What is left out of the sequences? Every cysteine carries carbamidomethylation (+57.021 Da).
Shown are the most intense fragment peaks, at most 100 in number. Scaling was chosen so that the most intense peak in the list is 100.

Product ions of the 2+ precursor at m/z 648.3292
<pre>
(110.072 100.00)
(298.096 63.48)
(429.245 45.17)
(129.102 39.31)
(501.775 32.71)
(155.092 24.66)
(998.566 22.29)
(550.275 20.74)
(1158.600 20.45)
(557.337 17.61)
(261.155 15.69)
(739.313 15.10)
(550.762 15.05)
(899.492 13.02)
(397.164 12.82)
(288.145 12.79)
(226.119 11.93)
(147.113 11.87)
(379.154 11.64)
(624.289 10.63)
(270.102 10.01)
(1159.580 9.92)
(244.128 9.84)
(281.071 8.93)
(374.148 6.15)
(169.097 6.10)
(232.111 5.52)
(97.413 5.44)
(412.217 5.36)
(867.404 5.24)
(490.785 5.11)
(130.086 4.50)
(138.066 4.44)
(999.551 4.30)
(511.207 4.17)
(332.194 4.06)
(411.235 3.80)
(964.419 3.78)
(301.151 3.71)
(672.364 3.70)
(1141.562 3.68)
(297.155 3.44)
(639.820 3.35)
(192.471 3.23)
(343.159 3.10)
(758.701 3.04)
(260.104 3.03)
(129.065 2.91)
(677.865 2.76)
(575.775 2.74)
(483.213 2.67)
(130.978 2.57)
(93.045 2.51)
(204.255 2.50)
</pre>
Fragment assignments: y1 +K (147.113), y2 +N (261.155), y3 +A (332.194), y4 +P (429.245), y5 +K (557.337), y6 +D (672.364), y8 +NL (899.492), y9 +V (998.566), y10 +C (1158.600), b2 +HC (298.096), b3 +V (397.164), b4 +N (511.207), b5 +L (624.289), b6 +D (739.313), b7 +K (867.404), y1-H2O (129.102), y1-NH3 (130.086), y2-NH3 (244.128), y4-H2O (411.235), y4-NH3 (412.217), y9-H2O++ (490.785), y10-NH3 (1141.562), b3-H2O (379.154), a2 (270.102), a4 (483.213), precursor-NH3++ (639.820), internal-PA (169.097), internal-CV-CO (232.111), internal-CV (260.104), internal-NLD (343.159), internal-CVN (374.148), H immonium (110.072)
Peptide: HCVNLDKPANK, near certain, 99%
PTMs: only the fixed ones | Precursor error: -1.0 ppm | Cleavages seen: 10 of 10 | Measured neutral mass: 1294.644 Da | Order not fixed by the main ion series: none

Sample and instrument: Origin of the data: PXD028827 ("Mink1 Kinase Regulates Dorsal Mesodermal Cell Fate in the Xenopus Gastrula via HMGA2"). Species sampled: Xenopus tropicalis. Embryos lysed in RIPA buffer with protease and phosphatase inhibitors, soluble fraction kept, Bradford quantification; peptides split into enriched and flow-through fractions; LC-MS/MS on Orbitrap. Recorded for this sample: material: whole embryo lysate, soluble fraction; genotype: mink1 crispant; treatment: Cas9 with mink1 sgRNA injection; time: stage 10. Measured on LTQ Orbitrap Elite.